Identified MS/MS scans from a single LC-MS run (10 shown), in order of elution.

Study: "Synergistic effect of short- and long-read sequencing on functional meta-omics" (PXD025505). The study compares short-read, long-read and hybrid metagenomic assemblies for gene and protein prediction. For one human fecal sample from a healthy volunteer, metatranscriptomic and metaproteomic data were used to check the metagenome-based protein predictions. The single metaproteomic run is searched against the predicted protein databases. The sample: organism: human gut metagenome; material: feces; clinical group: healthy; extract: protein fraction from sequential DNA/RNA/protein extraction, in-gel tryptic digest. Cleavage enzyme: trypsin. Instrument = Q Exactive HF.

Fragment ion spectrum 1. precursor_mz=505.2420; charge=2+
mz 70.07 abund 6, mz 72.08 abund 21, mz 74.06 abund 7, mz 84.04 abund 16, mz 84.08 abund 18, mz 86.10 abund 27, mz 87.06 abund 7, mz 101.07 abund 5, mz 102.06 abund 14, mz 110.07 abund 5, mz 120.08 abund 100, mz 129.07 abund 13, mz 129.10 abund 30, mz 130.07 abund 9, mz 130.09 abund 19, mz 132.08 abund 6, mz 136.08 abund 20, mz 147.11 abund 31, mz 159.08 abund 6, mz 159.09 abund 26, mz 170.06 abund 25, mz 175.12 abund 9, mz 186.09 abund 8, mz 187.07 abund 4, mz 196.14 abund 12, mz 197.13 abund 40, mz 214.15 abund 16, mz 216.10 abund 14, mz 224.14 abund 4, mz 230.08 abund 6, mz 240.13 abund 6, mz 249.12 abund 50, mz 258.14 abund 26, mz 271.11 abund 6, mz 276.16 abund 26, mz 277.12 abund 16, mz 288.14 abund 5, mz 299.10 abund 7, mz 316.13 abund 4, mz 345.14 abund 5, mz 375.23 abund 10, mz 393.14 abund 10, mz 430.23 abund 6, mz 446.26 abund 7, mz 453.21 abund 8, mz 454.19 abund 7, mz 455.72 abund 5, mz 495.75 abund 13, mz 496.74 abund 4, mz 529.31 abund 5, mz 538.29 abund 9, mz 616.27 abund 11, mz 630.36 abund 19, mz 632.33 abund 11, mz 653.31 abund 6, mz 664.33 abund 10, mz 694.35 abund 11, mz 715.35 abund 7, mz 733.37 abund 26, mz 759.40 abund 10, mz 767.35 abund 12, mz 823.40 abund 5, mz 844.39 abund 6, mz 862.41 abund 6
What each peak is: 147.11 y1, 276.16 y2, 446.26 y4, 632.33 y6, 733.37 y7, 862.41 y8, 277.12 b2, 129.10 y1-H2O, 130.09 y1-NH3, 258.14 y2-H2O, 249.12 a2, 345.14 int TGEG, 74.06 immonium T, 84.04 immonium E-H2O, 84.08 immonium K-NH3, 86.10 immonium L/I, 102.06 immonium E, 120.08 immonium F
Putative peptide: FETGEGIEK (probable, 90%)
Elemental formula: C44H68N10O17
Neutral mass: 1008.469 Da
Order taken from the database: G4-E5, G6-I7
Likely interfering peptide: QINDYVEK [z=2] - 375.23 y3, 538.29 y4, 653.31 y5, 767.35 y6

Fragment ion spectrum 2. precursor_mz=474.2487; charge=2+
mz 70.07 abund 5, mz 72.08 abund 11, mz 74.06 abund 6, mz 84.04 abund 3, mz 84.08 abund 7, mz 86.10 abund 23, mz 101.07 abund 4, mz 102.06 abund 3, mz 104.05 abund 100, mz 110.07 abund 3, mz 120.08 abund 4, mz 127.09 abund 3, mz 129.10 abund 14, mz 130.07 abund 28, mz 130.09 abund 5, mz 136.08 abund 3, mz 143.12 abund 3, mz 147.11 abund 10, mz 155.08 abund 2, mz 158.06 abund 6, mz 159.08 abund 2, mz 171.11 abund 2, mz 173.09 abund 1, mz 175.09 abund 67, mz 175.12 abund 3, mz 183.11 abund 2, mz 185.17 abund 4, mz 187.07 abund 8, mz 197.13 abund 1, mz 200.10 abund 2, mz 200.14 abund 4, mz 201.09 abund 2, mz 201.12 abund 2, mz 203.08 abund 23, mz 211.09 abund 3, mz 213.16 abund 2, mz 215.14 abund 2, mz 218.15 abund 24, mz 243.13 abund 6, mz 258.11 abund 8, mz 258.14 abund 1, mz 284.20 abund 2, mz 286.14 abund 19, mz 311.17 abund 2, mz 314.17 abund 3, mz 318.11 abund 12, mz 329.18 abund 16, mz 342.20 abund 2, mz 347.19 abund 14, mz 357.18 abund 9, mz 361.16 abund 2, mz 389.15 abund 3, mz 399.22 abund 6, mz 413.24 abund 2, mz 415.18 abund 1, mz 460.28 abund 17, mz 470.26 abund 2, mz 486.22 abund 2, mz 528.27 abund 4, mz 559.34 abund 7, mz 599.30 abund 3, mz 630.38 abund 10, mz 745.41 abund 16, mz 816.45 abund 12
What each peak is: 147.11 y1, 218.15 y2, 347.19 y3, 460.28 y4, 559.34 y5, 630.38 y6, 745.41 y7, 816.45 y8, 203.08 b2, 318.11 b3, 389.15 b4, 129.10 y1-H2O, 130.09 y1-NH3, 200.14 y2-H2O, 201.12 y2-NH3, 329.18 y3-H2O, 175.09 a2, 361.16 a4, 143.12 int AV-CO, 159.08 int AD-CO, 171.11 int AV, 173.09 int EA-CO, 185.17 int VI-CO, 187.07 int AD, 201.09 int EA, 213.16 int VI, 215.14 int IE-CO, 243.13 int IE, 258.11 int ADA, 284.20 int AVI, 286.14 int DAV, 314.17 int IEA, 342.20 int VIE, 357.18 int ADAV, 399.22 int DAVI, 413.24 int AVIE, 72.08 immonium V, 84.04 immonium E-H2O, 84.08 immonium K-NH3, 86.10 immonium L/I, 102.06 immonium E, 104.05 immonium M
Putative peptide: MADAVIEAK (secure, 99%)
Elemental formula: C40H70N10O14S
Neutral mass: 946.483 Da
Order taken from the database: none

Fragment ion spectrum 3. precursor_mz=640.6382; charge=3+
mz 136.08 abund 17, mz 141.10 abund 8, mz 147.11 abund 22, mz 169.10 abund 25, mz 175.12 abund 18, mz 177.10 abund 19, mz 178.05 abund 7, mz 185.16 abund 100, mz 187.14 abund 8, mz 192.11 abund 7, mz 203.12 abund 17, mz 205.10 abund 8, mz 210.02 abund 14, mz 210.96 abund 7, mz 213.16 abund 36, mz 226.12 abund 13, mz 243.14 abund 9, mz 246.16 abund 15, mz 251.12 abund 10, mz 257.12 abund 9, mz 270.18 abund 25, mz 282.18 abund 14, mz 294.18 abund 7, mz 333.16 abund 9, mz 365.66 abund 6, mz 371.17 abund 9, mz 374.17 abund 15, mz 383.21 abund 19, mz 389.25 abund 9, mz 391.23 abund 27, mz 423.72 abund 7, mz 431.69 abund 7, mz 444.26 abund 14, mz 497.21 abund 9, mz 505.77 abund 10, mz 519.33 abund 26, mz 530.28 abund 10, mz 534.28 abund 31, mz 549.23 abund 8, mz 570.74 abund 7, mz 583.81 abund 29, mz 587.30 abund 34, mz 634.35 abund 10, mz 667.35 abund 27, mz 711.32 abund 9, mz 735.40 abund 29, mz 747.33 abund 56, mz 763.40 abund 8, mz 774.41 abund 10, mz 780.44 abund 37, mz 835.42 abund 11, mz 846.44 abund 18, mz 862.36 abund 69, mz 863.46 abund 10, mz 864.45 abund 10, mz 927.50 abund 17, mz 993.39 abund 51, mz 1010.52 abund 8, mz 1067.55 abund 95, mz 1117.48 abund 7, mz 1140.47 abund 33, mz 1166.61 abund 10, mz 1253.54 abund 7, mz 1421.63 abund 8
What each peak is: 175.12 y1, 246.16 y2, 383.21 y3, 192.11 y3++, 530.28 y4, 587.30 y5, 747.33 y6, 374.17 y6++, 862.36 y7, 431.69 y7++, 993.39 y8, 497.21 y8++, 1140.47 y9, 570.74 y9++, 1253.54 y10, 1421.63 y12, 711.32 y12++, 257.12 b3, 371.17 b4, 667.35 b7, 780.44 b8, 927.50 b9, 365.66 y6-NH3++, 763.40 b8-NH3, 282.18 int PAI
Putative peptide: AGQNKPAIFMDC[Carbamidomethyl]GFHAR (secure, 99%)
Elemental formula: C83H126N26O23S2
Neutral mass: 1918.893 Da
Order taken from the database: A1-Q3, P6-A7

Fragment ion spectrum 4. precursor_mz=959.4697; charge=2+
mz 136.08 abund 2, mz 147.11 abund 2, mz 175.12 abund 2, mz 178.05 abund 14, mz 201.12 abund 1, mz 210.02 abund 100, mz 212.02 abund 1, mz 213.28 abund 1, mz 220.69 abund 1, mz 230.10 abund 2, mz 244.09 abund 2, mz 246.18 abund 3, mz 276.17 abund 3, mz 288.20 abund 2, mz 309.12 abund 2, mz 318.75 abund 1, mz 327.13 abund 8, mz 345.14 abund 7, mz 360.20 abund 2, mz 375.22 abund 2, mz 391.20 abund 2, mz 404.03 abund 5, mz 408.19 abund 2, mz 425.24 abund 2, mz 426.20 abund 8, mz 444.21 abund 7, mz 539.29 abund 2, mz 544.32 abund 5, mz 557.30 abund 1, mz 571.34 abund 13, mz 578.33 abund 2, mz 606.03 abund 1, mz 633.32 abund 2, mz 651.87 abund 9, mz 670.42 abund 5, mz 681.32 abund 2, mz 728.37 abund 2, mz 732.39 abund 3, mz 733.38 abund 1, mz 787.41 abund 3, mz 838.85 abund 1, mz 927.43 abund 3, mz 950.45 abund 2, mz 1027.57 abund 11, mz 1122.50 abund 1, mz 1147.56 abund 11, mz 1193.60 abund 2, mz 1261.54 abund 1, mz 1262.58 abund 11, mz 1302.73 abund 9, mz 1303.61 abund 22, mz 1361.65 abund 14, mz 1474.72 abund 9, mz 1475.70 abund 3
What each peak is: 175.12 y1, 360.20 y3, 544.32 y5, 1147.56 y11, 1262.58 y12, 1361.65 y13, 681.32 y13++, 1474.72 y14, 787.41 y15++, 244.09 b2, 345.14 b3, 444.21 b4, 557.30 b5, 327.13 b3-H2O, 426.20 b4-H2O, 539.29 b5-H2O
Putative peptide: ENTVIVDGMGDKDAIANR (secure, 99%)
Elemental formula: C78H132N24O30S
Neutral mass: 1916.925 Da
Order taken from the database: E1-N2, G8-D13, A14-I15, A16-N17

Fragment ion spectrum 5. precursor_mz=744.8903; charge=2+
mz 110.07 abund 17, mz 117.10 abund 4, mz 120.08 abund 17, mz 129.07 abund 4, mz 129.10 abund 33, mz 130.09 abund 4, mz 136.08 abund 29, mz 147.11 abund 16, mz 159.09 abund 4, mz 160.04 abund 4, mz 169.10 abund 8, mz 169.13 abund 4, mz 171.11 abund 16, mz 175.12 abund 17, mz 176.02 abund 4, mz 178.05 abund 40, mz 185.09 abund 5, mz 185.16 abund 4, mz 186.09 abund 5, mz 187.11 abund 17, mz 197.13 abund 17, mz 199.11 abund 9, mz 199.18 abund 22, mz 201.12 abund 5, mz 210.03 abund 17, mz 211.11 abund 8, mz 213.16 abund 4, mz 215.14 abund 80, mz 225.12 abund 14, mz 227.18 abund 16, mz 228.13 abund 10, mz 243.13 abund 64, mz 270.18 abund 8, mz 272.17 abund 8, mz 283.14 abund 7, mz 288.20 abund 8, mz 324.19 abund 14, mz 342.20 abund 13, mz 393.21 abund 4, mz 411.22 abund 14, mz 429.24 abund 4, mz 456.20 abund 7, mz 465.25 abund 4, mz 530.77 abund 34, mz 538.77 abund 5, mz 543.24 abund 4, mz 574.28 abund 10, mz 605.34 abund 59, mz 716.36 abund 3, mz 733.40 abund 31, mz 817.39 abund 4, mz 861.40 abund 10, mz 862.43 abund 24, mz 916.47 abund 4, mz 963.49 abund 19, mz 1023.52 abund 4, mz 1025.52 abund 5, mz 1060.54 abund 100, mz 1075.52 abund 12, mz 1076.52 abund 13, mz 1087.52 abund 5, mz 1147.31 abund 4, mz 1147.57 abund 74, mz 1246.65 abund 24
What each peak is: 175.12 y1, 288.20 y2, 605.34 y5, 733.40 y6, 963.49 y8, 1060.54 y9, 530.77 y9++, 1147.57 y10, 574.28 y10++, 1246.65 y11, 243.13 b2, 342.20 b3, 429.24 b4, 225.12 b2-H2O, 324.19 b3-H2O, 411.22 b4-H2O, 215.14 a2, 169.10 int VS-H2O, 171.11 int PT-CO, 185.09 int SP, 185.16 int IV-CO, 187.11 int VS, 199.11 int PT, 213.16 int IV, 136.08 immonium Y
Putative peptide: EIVSPTEQPGYIR (secure, 99%)
Elemental formula: C66H105N17O22
Neutral mass: 1487.766 Da
Order taken from the database: E1-I2, T6-E7, P9-Y11

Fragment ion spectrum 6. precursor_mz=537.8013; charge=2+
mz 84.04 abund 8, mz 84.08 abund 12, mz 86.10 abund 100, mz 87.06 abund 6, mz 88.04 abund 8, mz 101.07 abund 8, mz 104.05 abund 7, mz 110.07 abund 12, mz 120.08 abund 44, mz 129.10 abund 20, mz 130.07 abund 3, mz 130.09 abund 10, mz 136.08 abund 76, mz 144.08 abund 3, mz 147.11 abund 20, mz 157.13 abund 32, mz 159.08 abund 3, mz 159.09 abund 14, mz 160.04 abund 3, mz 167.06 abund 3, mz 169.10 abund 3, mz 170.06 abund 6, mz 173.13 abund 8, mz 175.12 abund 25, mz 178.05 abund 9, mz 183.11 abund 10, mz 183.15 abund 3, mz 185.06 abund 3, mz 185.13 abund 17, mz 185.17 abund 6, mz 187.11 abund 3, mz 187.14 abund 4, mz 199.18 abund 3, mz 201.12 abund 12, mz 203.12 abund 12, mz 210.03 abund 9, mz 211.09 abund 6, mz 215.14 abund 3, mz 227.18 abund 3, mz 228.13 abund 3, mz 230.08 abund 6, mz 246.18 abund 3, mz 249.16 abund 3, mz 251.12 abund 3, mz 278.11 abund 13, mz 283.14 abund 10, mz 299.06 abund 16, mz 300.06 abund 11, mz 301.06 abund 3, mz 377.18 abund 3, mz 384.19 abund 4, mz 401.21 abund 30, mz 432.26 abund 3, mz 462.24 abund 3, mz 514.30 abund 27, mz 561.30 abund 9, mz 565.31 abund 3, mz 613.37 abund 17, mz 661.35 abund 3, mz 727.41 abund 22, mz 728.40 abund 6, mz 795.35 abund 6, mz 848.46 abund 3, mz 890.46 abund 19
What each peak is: 175.12 y1, 401.21 y3, 514.30 y4, 613.37 y5, 727.41 y6, 890.46 y7, 185.13 b2, 462.24 b4, 561.30 b5, 384.19 y3-NH3, 157.13 a2, 278.11 int YN, 377.18 int YNV, 84.04 immonium E-H2O, 86.10 immonium L/I, 87.06 immonium N, 136.08 immonium Y
Putative peptide: ALYNVIPER (secure, 99%)
Elemental formula: C49H79N13O14
Neutral mass: 1073.588 Da
Order taken from the database: A1-L2, P7-E8

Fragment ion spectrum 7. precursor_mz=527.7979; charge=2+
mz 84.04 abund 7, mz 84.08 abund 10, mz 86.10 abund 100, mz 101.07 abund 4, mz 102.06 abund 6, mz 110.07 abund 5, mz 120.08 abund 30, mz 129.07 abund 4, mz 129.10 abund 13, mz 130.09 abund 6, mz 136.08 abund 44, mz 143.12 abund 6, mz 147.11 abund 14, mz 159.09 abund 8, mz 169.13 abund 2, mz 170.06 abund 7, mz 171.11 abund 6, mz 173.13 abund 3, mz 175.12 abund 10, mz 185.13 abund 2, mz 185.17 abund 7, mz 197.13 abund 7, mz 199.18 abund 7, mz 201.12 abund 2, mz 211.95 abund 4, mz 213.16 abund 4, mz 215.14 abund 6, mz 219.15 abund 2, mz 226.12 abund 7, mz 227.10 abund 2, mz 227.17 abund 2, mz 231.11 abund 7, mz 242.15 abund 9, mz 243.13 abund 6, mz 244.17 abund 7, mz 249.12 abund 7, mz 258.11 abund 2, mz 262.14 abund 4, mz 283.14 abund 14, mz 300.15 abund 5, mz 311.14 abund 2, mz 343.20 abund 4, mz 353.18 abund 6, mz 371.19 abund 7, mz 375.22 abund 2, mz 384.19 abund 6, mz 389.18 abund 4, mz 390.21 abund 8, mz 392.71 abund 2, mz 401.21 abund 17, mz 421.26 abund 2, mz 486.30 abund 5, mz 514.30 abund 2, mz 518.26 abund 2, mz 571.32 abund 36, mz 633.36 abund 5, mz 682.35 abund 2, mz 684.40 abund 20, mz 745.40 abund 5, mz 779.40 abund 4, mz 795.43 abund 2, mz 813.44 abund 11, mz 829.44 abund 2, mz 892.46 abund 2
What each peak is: 175.12 y1, 401.21 y3, 514.30 y4, 571.32 y5, 684.40 y6, 813.44 y7, 129.07 b2, 242.15 b3, 371.19 b4, 384.19 y3-NH3, 795.43 y7-H2O, 353.18 b4-H2O, 101.07 a2, 343.20 a4, 143.12 int GL-CO, 171.11 int GL, 215.14 int LE-CO, 227.10 int PE, 243.13 int LE, 300.15 int GLE, 84.04 immonium E-H2O, 86.10 immonium L/I, 102.06 immonium E
Putative peptide: AGLELGIPER (secure, 99%)
Elemental formula: C46H79N13O15
Neutral mass: 1053.581 Da
Order taken from the database: A1-G2, P8-E9

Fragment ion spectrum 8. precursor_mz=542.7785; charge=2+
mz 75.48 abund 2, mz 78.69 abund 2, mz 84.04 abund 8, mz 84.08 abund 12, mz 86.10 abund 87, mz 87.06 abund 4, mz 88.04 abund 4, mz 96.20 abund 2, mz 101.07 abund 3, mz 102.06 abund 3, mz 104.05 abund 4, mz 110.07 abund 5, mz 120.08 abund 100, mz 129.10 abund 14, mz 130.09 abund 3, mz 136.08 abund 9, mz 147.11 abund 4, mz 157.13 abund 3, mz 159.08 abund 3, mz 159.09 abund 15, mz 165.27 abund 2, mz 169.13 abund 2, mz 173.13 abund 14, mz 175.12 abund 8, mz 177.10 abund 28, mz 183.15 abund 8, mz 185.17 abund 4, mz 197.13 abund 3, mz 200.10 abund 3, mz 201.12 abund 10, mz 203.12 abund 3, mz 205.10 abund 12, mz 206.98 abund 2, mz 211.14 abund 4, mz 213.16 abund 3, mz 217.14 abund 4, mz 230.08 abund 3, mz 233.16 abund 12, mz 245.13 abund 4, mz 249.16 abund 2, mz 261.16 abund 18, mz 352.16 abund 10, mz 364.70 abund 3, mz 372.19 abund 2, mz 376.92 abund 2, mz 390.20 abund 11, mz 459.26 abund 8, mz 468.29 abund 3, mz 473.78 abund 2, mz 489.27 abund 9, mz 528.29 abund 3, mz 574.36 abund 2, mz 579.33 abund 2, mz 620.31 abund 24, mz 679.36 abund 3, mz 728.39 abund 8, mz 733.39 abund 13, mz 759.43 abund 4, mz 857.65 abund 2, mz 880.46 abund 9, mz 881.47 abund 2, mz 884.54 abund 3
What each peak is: 147.11 y1, 261.16 y3, 390.20 y4, 489.27 y5, 620.31 y6, 733.39 y7, 880.46 y8, 205.10 b2, 352.16 b3, 129.10 y1-H2O, 130.09 y1-NH3, 372.19 y4-H2O, 177.10 a2, 217.14 int LM-CO, 245.13 int LM, 84.04 immonium E-H2O, 84.08 immonium K-NH3, 86.10 immonium L/I, 102.06 immonium E, 104.05 immonium M, 120.08 immonium F
Putative peptide: GFFLMVEGGK (secure, 99%)
Elemental formula: C51H77N11O13S
Neutral mass: 1083.542 Da
Order taken from the database: G1-F2

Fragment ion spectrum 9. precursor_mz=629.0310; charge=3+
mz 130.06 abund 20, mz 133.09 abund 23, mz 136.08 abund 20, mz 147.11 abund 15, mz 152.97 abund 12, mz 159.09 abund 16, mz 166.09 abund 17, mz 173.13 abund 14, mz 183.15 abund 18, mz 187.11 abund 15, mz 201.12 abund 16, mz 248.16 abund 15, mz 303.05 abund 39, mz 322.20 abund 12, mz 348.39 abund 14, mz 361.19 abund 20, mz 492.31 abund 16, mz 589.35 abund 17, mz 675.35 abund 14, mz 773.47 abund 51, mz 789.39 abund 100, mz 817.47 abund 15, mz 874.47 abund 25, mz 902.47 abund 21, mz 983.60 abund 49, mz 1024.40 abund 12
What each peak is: 147.11 y1, 248.16 y2, 589.35 y5, 773.47 y7, 983.60 y9, 492.31 y9++, 675.35 b5, 789.39 b6, 902.47 b7
Putative peptide: FREELNIPIAILLDTK (probable, 90%)
Elemental formula: C87H145N21O25
Neutral mass: 1884.071 Da
Order taken from the database: F1-L5, P8-I9, A10-I11, L12-D14

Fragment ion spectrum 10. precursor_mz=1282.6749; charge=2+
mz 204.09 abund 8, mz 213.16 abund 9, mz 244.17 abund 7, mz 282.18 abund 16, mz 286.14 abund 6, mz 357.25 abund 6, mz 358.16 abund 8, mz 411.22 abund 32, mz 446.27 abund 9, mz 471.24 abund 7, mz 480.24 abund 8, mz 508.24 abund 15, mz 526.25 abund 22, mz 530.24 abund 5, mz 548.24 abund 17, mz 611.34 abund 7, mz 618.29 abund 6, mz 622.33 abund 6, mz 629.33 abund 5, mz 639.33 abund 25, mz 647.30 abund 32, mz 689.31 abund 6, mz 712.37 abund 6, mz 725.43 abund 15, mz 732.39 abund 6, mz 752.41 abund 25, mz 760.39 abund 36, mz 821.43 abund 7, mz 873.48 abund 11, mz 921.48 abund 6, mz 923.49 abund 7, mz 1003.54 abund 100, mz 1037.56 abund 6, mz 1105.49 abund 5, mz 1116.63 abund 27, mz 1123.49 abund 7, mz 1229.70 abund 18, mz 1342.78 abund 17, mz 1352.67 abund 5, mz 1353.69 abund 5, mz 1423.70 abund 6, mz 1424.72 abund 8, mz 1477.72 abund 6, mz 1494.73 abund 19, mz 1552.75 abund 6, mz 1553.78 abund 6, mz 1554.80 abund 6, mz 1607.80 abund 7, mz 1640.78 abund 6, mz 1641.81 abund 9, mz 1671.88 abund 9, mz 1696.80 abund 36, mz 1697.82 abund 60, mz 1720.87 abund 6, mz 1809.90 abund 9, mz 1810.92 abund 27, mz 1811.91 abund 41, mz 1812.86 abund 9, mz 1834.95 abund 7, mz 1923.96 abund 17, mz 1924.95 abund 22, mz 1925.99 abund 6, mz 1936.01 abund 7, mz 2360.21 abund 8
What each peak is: 244.17 y2, 357.25 y3, 1003.54 y9, 1116.63 y10, 1229.70 y11, 1342.78 y12, 1936.01 y17, 213.16 b2, 629.33 b6, 1123.49 b10, 712.37 b7-H2O, 1105.49 b10-H2O, 282.18 int IPA, 286.14 int DGL, 548.24 int PAYSE, 647.30 int PAYSEV
Putative peptide: IVMDGLTYDDVLLIPAYSEVLPK (probable, 90%)
Elemental formula: C119H190N24O36S
Neutral mass: 2563.335 Da
Order taken from the database: I1-V2, M3-L6, T7-D10, P15-V20, P22-K23